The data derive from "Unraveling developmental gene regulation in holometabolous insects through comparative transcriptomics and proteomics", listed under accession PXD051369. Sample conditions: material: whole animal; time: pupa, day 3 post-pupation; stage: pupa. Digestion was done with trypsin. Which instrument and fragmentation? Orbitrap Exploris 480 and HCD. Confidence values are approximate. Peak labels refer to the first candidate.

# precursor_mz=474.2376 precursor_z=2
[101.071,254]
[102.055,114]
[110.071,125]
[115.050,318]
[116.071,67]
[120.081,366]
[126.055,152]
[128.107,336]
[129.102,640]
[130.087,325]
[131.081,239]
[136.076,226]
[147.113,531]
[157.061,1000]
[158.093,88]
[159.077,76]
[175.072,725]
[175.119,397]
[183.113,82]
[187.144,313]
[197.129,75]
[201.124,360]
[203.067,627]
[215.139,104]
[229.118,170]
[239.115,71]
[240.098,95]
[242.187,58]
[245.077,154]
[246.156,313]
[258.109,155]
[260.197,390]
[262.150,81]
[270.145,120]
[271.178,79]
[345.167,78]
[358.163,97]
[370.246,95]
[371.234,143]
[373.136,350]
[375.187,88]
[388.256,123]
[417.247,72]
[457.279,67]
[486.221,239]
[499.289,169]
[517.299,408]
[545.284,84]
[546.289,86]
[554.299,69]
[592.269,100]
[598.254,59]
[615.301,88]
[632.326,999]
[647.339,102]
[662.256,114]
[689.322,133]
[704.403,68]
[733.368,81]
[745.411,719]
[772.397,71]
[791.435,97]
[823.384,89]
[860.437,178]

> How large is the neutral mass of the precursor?
Using (m/z − 1.00728) × 2, the mass is 946.461 Da.

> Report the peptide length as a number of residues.
A total of 8 residues.

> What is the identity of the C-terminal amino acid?
Lysine [K].

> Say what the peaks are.
imm. Q: 101.071
imm. E: 102.055
y1-H2O: 129.102
y1-NH3: 130.087
y1: 147.113
a2: 175.072
b2: 203.067
y2-H2O: 242.187
y2: 260.197
int LDE: 358.163
y3-H2O: 370.246
y3-NH3: 371.234
int DEQ: 373.136
y3: 388.256
int LDEQ: 486.221
y4-H2O: 499.289
y4: 517.299
y5-NH3: 615.301
y5: 632.326
y6: 745.411
y7: 860.437

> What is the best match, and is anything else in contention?
SDLDEQLK
Probability: 99%

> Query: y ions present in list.
y1, y2, y3, y4, y5, y6 and y7.

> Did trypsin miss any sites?
No missed cleavages.